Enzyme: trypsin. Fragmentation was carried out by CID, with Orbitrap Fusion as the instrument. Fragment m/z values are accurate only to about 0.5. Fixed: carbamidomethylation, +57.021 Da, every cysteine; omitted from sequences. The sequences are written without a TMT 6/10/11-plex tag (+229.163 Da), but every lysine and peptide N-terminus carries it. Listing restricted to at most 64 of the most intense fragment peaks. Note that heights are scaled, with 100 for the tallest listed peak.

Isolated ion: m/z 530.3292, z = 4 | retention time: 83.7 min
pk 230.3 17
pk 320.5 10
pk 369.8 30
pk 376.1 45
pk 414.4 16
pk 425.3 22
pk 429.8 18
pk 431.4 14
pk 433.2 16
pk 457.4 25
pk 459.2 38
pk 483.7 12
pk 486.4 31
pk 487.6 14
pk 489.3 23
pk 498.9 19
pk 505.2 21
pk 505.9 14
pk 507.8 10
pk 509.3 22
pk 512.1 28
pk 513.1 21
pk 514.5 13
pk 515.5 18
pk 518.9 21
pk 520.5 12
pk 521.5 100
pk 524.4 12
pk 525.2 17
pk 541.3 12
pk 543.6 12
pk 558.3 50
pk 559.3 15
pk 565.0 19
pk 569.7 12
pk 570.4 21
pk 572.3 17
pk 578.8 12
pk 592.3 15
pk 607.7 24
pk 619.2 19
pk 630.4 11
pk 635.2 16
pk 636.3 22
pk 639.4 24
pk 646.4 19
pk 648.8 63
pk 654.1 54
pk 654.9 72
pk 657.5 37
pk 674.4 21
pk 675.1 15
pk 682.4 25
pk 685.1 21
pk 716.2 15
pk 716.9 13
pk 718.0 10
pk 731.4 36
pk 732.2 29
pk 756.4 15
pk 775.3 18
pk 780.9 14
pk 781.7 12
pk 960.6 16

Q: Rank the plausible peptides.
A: {"NLLSVAYKNVVGARR": 0.99}

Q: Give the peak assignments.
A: 459.2 is y4, 558.3 is y5, 565.0 is y8^2+, 646.4 is y9^2+, 775.3 is y12^2+, 457.4 is b2, 570.4 is b3, 674.4 is b8^2+, 648.8 is b14^3+, 639.4 is b4-18 or y6-18, 657.5 is y6 or b4, 731.4 is y11^2+ or b9^2+, 559.3 is y5 isotope

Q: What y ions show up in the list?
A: y4, y5, y8, y9 and y12.